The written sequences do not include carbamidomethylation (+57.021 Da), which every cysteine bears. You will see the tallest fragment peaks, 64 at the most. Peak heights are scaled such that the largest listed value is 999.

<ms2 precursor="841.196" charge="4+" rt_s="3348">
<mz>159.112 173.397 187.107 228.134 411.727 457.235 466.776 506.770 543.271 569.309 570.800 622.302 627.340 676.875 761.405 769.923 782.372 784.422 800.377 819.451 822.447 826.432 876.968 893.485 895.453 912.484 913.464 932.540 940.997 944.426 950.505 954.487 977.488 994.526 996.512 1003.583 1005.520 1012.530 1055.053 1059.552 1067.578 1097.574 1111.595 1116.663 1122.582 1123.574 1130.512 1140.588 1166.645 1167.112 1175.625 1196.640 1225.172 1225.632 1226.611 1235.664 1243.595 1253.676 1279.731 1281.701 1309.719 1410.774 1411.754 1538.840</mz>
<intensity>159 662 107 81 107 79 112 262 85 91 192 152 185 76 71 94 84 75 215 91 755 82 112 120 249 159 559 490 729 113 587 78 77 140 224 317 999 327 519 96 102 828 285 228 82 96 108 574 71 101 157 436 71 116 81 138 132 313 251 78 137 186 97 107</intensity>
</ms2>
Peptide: SVGEGLEQLVQLVEGADVQTLVFGAPGVVDHAK (0.99)
Mods: none; Monoisotopic mass: 3360.7565 Da; Cleavages seen: 20 of 32; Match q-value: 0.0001; From protein: Glucokinase (glkA, A0A0D8FYT2); Location: 38-70; Protein's organism: Ferrimicrobium acidiphilum
Peaks accounted for:
y5 569.31
y8 822.45
y8^2+ 411.73
y9 893.49
y10 950.51
y11 1097.57
y12 1196.64
y13 1309.72
y14 1410.77
y15 1538.84
y15^2+ 769.92
y16^2+ 819.45
y17^2+ 876.97
y18^2+ 912.48
y19^2+ 941.00
y20^2+ 1005.52
y21^2+ 1055.05
y22^2+ 1111.60
y23^2+ 1175.63
y25^2+ 1281.70
b2 187.11
b8 800.38
b9 913.46
b10 1012.53
b11 1140.59
b12 1253.68
y15-NH3^2+ 761.41
y20-H2O^2+ 996.51
y23-NH3^2+ 1167.11
b8-H2O 782.37
b9-H2O 895.45
b10-H2O 994.53
b11-H2O 1122.58
b11-NH3 1123.57
b12-H2O 1235.66
a2 159.11
int. VQ 228.13
Another precursor seems to contribute: QITSDAVNDWLYIAPFITVIDK [z=3] - y8 932.54, b9 944.43, y9 1003.58, y10 1116.66, b10 1130.51, b11 1243.60, y11 1279.73

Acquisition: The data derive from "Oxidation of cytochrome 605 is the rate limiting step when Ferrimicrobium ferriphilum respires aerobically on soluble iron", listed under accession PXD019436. The biological source of the sample is Ferrimicrobium acidiphilum DSM 19497. Sample conditions: run type: fraction series; strain: DSM 19497; material: cells; fraction: basic reverse phase fraction 04. Enzyme: trypsin. Precursors were fragmented using HCD; instrument: Orbitrap Fusion.